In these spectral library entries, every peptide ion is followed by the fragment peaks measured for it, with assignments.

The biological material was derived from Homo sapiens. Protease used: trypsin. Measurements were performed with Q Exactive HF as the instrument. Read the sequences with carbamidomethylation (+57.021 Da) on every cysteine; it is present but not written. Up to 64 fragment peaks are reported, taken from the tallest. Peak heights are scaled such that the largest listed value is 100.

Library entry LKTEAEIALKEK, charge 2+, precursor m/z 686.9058
110.071  2
125.738  2
127.087  2
129.102  100 (y1-H2O+)
130.087  3 (y1-NH3+)
136.076  5
147.113  7 (y1+)
155.082  2
159.113  6
175.119  5
186.088  2
187.108  3
197.165  2
216.098  3
225.161  2 (b2-NH3+)
231.098  3 (int(TE))
237.124  2
240.135  4
242.187  18 (b2+)
258.145  8 (y2-H2O+)
276.156  6 (y2+)
314.172  2 (int(AEI))
343.235  4 (b3+)
385.211  2 (int(AEIA))
387.186  2
404.251  8 (y3+)
431.177  3 (int(TEAE))
517.335  5 (y4+)
530.271  2
544.260  3
566.319  2 (y10++)
588.374  7 (y5+)
594.268  2
597.289  3
615.302  4
617.300  2
621.362  2 (y11-H2O++)
630.366  10 (y11++)
669.386  2
672.360  2 (b6+)
677.910  6
678.368  2
701.464  5 (y6+)
716.374  3
728.388  3
755.424  2
780.366  3
785.441  2 (b7+)
830.501  5 (y7+)
856.482  4 (b8+)
862.407  2
901.539  11 (y8+)
936.457  3
937.459  3
969.564  3 (b9+)
977.428  2
985.522  5
1000.453  2
1001.451  2
1012.579  2 (y9-H2O+)
1030.581  11 (y9+)
1113.620  6 (y10-H2O+)
1122.537  2
1131.628  42 (y10+)
Confidence: secure, 99%

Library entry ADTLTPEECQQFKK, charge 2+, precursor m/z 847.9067
110.073  4
129.103  11 (y1-H2O+)
130.087  2 (y1-NH3+)
132.622  4
147.113  6 (y1+)
173.093  2
175.119  4
187.072  6 (b2+)
187.144  10 (int(TL-CO))
197.129  2 (int(TL-H2O))
199.108  2 (int(TP))
215.139  11 (int(TL))
217.081  3 (int(DT))
227.102  2 (int(PE))
270.109  16 (b3-H2O+)
275.208  3 (y2+)
276.170  2 (int(FK))
288.120  34 (b3+)
298.176  4 (int(TLT-H2O))
312.154  2
316.188  6 (int(TLT))
344.145  3
355.199  6
356.141  2
371.157  5
373.209  5 (a4+)
383.193  11 (b4-H2O+)
389.168  4
401.205  6 (b4+)
413.202  2
422.277  3 (y3+)
439.220  2
456.248  3
457.237  2
466.233  3
484.240  8 (y7++)
502.253  9 (b5+)
516.176  2 (int(PEEC))
550.334  3 (y4+)
588.267  3
597.286  25 (y9++)
644.231  3
647.808  10 (y10++)
661.255  3
678.401  2 (y5+)
772.294  6 (int(PEECQQ))
815.400  3
816.415  4
829.435  4
830.416  5
838.426  7 (y6+)
838.904  4 (p-H2O++)
873.335  2
919.361  6
967.470  8 (y7+)
1047.457  7
1065.465  3
1096.513  7 (y8+)
1175.554  4 (y9-H2O+)
1176.541  5 (y9-NH3+)
1193.565  100 (y9+)
1250.583  3
1294.612  24 (y10+)
1407.698  3 (y11+)
Confidence: secure, 99%

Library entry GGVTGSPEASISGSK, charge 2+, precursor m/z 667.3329
110.071  6
120.081  3
129.102  16 (y1-H2O+)
130.086  4 (y1-NH3+)
136.076  9
147.113  7 (y1+)
159.077  12 (int(TG))
169.098  5
173.129  5 (int(VT-CO))
175.120  7
183.113  4 (int(VT-H2O))
186.124  5 (a3+)
201.088  3 (int(EA))
201.124  16 (int(VT))
214.119  23 (b3+)
227.102  7 (int(PE))
234.146  4 (y2+)
246.109  6 (int(TGS))
249.160  5
258.145  7 (int(GVT))
270.144  4
273.121  3
277.157  3
291.167  6 (y3+)
297.156  7 (b4-H2O+)
298.139  10 (int(PEA))
300.156  4
309.157  3
315.167  19 (b4+)
342.140  10
344.193  4 (a5+)
357.177  4
360.145  3
367.163  5
372.187  4 (b5+)
378.200  24 (y4+)
385.173  5 (int(SPEA))
413.216  4
414.199  3
423.199  5
431.224  8 (a6+)
438.228  30 (y9++)
441.211  10 (b6-H2O+)
459.221  6 (b6+)
472.739  10 (y10-H2O++)
480.247  4
481.745  4 (y10++)
491.284  9 (y5+)
501.247  5 (y11-H2O++)
567.281  3
578.315  14 (y6+)
585.286  4 (int(PEASIS))
603.286  4
649.353  24 (y7+)
658.324  4 (p-H2O++)
757.390  5
778.395  11 (y8+)
857.444  9 (y9-H2O+)
875.448  100 (y9+)
962.481  20 (y10+)
1001.489  8 (y11-H2O+)
1019.502  46 (y11+)
1102.541  6 (y12-H2O+)
1120.552  26 (y12+)
Confidence: secure, 99%